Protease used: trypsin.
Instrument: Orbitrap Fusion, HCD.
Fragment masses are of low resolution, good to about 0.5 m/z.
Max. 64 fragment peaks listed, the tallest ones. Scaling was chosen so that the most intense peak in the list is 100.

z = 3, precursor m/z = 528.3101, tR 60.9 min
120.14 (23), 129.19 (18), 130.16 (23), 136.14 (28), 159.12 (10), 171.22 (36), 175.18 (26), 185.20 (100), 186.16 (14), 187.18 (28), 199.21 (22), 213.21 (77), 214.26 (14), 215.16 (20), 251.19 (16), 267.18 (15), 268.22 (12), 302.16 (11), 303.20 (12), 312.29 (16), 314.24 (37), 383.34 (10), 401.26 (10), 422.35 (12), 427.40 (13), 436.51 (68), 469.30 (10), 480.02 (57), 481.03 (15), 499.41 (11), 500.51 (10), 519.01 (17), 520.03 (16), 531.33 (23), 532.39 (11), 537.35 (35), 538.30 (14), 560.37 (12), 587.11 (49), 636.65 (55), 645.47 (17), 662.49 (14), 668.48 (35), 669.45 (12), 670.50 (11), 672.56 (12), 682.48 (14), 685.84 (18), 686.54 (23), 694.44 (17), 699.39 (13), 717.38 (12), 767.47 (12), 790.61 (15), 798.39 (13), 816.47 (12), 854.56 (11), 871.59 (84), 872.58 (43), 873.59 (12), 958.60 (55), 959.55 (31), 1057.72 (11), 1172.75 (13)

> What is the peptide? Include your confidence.
* VLVVDVSPETQLKR (0.99)

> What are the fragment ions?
{"y(1)": 175.18, "a(2)": 185.20, "b(2)": 213.21, "y(2)": 303.20, "b(3)": 312.29, "a(4)": 383.34, "y(7)++": 436.51, "y(8)++": 480.02, "y(10)++": 587.11, "y(11)++": 636.65, "y(5)": 645.47, "y(12)++": 685.84, "b(7)-H2O": 694.44, "y(7)": 871.59, "y(7) isotope": 872.58, "y(8)": 958.60, "y(8) isotope": 959.55, "y(9)": 1057.72, "y(10)": 1172.75}

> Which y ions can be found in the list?
y1, y2, y5, y7, y8, y9, y10, y11 and y12.